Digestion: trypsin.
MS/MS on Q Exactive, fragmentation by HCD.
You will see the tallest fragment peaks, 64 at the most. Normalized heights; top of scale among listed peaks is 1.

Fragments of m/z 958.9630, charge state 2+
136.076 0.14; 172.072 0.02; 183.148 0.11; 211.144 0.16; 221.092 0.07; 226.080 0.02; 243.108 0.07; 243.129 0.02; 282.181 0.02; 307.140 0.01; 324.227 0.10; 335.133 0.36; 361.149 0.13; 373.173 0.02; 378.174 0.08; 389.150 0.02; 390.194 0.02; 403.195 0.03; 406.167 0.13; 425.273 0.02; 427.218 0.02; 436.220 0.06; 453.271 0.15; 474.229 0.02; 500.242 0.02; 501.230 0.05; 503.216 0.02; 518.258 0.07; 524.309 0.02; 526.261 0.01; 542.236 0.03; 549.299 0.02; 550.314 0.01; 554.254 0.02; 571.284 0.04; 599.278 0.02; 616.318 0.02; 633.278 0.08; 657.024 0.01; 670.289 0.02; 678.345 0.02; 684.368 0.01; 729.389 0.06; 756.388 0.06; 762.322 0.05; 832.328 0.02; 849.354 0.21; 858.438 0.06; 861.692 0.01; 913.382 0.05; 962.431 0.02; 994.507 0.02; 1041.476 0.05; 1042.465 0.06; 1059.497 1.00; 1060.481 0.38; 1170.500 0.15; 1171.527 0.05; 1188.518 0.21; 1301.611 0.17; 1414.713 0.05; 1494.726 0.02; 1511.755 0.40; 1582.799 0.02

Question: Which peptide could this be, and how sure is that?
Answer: YGNAPLLEPISEDQNEK (secure)

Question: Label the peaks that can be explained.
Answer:
* 136.076 = Y immonium
* 172.072 = internal-GN
* 183.148 = internal-PL-CO
* 211.144 = internal-PL
* 221.092 = b2
* 243.108 = internal-QN
* 282.181 = internal-APL
* 307.140 = a3
* 324.227 = internal-PLL
* 335.133 = b3
* 373.173 = y3-NH3
* 378.174 = a4
* 389.150 = b4-NH3
* 390.194 = y3
* 406.167 = b4
* 427.218 = internal-EPIS
* 453.271 = internal-PLLE
* 500.242 = y4-H2O
* 501.230 = y4-NH3
* 503.216 = b5
* 518.258 = y4
* 599.278 = b6-NH3
* 616.318 = b6
* 633.278 = y5
* 729.389 = b7
* 756.388 = y13²⁺
* 762.322 = y6
* 832.328 = y7-NH3
* 849.354 = y7
* 858.438 = b8
* 962.431 = y8
* 1041.476 = y9-H2O
* 1042.465 = y9-NH3
* 1059.497 = y9
* 1171.527 = y10-NH3
* 1188.518 = y10
* 1301.611 = y11
* 1414.713 = y12
* 1494.726 = y13-NH3
* 1511.755 = y13
* 1582.799 = y14

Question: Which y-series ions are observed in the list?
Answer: y3, y4, y5, y6, y7, y8, y9, y10, y11, y12, y13 and y14.

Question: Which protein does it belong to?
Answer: Phosphatidylinositol transfer protein PDR17 (PDR17, P53844), residues 33 to 49.

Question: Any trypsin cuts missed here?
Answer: It has none.

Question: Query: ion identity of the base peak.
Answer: That peak, m/z 1059.497, is y9: the last 9 residues (PISEDQNEK), charge 1+.